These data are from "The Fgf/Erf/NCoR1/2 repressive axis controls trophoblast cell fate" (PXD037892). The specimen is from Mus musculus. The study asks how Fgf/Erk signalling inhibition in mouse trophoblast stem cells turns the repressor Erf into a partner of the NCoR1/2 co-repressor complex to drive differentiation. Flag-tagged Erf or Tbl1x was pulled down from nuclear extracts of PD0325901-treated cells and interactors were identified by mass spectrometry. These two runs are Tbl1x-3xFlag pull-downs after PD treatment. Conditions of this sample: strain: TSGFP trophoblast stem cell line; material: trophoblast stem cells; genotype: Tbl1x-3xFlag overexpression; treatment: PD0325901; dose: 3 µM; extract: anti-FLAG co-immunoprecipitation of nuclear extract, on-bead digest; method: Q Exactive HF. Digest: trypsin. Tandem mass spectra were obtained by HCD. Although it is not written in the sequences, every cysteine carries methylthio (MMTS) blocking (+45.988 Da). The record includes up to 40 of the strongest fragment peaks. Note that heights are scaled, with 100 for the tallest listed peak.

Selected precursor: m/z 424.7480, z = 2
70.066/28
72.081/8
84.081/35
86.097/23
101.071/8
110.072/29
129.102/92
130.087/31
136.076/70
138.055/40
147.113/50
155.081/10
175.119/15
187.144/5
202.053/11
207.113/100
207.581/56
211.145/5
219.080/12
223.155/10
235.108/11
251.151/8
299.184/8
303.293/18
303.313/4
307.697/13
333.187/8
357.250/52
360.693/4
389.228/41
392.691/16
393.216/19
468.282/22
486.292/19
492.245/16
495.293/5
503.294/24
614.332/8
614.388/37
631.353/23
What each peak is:
mz,ion
147.113,y_1 +K
357.250,y_3 +PL
486.292,y_4 +E
614.388,y_5 +K
307.697,y_5++
389.228,y_6++ +Y
235.108,b_2 +AY
492.245,b_4 +KE
129.102,y_1-H2O
130.087,y_1-NH3
468.282,y_4-H2O
299.184,y_5-NH3++
207.113,a_2
211.145,int. PL
70.066,P immonium
84.081,K-NH3 immonium
86.097,L/I immonium
136.076,Y immonium
Sequence: AYKEPLK
P(correct): 99%
Competing matches: none
Elemental formula: C40H65N9O11; Precursor error: +1.3 ppm; Cleavages seen: 5 of 6; Protein match: Vacuolar protein sorting-associated protein 72 homolog (Vps72, Q62481); Position in protein: 88-94; Observed mass: 847.481 Da